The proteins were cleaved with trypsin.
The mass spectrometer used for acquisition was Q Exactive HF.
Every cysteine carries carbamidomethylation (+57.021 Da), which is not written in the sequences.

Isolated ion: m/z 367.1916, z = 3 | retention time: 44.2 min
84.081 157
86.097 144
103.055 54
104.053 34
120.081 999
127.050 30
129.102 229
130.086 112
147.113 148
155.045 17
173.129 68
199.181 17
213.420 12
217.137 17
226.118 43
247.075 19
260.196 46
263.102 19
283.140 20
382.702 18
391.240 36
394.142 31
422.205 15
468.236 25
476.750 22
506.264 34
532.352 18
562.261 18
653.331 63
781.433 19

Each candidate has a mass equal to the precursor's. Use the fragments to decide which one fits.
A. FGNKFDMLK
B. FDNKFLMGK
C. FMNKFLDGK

A = FGNKFDMLK.

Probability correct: 99%
Peak assignments: immonium K-NH3 (84.08), immonium L/I (86.10), immonium M (104.05), immonium F (120.08), y1-H2O (129.10), y1-NH3 (130.09), y1 (147.11), int(DM) (247.08), y2 (260.20), int(FD) (263.10), y6-NH3 2+ (382.70), y3 (391.24), int(FDM) (394.14), y8-NH3 2+ (468.24), y8 2+ (476.75), y4 (506.26), y5 (653.33), y6 (781.43)